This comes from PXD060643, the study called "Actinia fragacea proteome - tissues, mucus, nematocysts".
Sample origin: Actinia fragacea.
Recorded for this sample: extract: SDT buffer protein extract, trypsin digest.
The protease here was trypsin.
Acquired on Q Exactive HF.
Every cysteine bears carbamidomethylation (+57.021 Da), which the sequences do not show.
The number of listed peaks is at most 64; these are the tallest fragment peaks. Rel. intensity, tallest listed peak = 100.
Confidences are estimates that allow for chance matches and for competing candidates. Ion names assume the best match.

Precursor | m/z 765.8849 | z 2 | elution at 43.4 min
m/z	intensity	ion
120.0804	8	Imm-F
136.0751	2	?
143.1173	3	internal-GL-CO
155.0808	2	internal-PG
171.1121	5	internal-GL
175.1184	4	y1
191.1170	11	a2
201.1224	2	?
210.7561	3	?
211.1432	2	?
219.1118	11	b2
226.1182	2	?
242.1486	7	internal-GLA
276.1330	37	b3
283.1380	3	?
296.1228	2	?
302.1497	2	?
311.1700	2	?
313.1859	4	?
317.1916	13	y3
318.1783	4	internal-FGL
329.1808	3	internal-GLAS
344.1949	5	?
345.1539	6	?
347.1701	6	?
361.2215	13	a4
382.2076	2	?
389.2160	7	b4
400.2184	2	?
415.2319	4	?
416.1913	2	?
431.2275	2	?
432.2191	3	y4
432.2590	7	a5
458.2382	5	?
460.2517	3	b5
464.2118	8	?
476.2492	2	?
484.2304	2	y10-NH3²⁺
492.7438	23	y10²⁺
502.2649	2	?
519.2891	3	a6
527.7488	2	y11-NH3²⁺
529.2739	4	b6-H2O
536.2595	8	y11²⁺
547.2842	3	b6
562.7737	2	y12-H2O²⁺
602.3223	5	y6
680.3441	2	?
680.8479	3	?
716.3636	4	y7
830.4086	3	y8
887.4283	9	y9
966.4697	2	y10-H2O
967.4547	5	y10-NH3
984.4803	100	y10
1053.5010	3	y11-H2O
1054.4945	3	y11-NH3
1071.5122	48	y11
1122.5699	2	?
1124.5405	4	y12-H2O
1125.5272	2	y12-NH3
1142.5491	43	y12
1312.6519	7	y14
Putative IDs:
1. AFGLASPGNNGLDAAR 99%
Elemental formula: C65H103N21O22 | Precursor mass error: -2.2 ppm | Matched intensity: 85% | Cleavages seen: 12 of 15